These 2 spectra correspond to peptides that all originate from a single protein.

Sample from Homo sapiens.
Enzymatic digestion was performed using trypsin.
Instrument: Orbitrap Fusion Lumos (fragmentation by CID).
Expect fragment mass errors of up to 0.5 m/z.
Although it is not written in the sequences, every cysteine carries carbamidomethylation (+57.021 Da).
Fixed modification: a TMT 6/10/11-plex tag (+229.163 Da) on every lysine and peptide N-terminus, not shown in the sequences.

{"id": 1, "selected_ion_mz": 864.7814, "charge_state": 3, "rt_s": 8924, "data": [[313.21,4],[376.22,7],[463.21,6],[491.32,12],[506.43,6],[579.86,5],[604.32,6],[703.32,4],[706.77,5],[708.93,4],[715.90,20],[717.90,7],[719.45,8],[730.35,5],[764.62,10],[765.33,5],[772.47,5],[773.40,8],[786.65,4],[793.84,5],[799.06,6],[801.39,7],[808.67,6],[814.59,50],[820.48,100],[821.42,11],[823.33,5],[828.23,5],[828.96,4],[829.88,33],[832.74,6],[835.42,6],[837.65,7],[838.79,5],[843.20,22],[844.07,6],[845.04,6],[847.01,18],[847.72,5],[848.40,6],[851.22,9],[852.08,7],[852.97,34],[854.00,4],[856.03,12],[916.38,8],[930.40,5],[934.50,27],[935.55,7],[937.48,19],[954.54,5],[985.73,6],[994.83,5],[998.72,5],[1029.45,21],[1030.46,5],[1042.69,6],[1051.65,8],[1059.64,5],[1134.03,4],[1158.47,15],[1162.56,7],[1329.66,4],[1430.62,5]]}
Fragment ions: 491.32 -> y2, 604.32 -> y3, 719.45 -> y4, 820.48 -> y5, 934.50 -> y6, 1162.56 -> y8, 717.90 -> y11++, 730.35 -> b4, 843.20 -> b5, 930.40 -> b6, 1029.45 -> b7, 1158.47 -> b8, 1329.66 -> b10, 1430.62 -> b11, 715.90 -> b11++, 829.88 -> b13++, 937.48 -> b15++, 1051.65 -> b17++, 916.38 -> y6-H2O, 764.62 -> b12-H2O++, 773.40 -> b12++ or y12-H2O++, 821.42 -> y5 M+1, 844.07 -> b5 M+1, 935.55 -> y6 M+1, 1030.46 -> b7 M+1
Match: LEEELSVEGNTDINTDLKD (0.99)

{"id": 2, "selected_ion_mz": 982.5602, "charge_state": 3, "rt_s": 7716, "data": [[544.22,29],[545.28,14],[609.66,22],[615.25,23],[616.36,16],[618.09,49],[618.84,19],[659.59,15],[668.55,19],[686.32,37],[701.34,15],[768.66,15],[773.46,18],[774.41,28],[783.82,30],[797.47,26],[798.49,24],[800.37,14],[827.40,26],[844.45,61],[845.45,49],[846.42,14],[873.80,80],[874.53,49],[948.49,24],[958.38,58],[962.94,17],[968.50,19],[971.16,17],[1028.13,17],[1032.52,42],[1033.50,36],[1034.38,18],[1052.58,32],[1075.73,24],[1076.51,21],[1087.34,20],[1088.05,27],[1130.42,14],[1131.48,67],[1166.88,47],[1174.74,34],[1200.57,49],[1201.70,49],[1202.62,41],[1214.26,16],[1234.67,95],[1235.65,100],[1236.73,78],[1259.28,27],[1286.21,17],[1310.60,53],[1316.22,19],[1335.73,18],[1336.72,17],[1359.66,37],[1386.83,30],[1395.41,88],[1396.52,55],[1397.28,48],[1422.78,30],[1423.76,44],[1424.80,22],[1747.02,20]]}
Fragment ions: 797.47 -> y5, 1234.67 -> y9, 618.09 -> y9++, 1335.73 -> y10, 668.55 -> y10++, 1422.78 -> y11, 768.66 -> y12++, 873.80 -> y14++, 701.34 -> y18+++, 1087.34 -> y19++, 1130.42 -> y20++, 544.22 -> b3, 615.25 -> b4, 686.32 -> b5, 773.46 -> b6, 844.45 -> b7, 1032.52 -> b9, 1200.57 -> b11, 948.49 -> y16-H2O++, 827.40 -> b7-NH3, 545.28 -> b3 M+1, 1336.72 -> y10 M+1
Match: SLNAASAMGPAPLISTPPSRPPQVK (0.99)

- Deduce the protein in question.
  DNA-binding protein SATB1 (SATB1, Q01826).

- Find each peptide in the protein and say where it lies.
  SLNAASAMGPAPLISTPPSRPPQVK (451-475), LEEELSVEGNTDINTDLKD (745-763).

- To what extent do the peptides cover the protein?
  Together they cover 44 out of 763 residues (6%).